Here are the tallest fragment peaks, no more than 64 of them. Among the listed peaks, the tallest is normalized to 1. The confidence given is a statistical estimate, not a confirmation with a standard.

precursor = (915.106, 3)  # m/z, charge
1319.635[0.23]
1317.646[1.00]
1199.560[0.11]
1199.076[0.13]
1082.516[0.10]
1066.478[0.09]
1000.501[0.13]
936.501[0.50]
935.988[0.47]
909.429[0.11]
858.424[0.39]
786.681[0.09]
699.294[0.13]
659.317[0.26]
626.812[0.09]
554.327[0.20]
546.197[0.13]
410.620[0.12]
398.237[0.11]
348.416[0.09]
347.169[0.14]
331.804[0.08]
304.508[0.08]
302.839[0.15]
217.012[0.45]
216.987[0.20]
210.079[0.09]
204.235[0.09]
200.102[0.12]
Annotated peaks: 1317.646 y13; 935.988 y19^2; 858.424 y8; 659.317 y13^2; 554.327 internal PGSALK; 347.169 b3; 1000.501 y20^2; 1199.076 b23^2; 200.102 b2; 909.429 precursor-NH3^3
Sequences that fit:
#1 QAFSM(ox)YEPGSALKPFGGTPGDELATR: 0.90
Mods: oxidation on M5
Chemical formula: C121H183N31O40S
Monoisotopic mass: 2742.2959 Da
Explained intensity: 50%
Source protein: ARF GTPase-activating protein GIT1 (Git1, Q68FF6)
Location: 514-539
Organism: Mus musculus
Precursor neutral mass: 2742.296 Da

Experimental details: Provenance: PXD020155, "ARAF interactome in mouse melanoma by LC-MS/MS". The specimen is from Mus musculus. NP40 lysis; anti-ARAF immunoprecipitation with protein-A magnetic beads; on-bead trypsin/LysC digestion; C18 StageTip desalting; nanoLC on a 50 cm C18 column; Q Exactive HF-X, data-dependent top-20 HCD, label-free. Recorded for this sample: strain: NRAS-mutated mouse melanoma cells; material: cultured melanoma cells; medium: HAM F-12 with 10% fetal bovine serum; extract: anti-ARAF immunoprecipitation, on-bead tryptic digest. Protease: trypsin. Acquired on Q Exactive HF-X with HCD.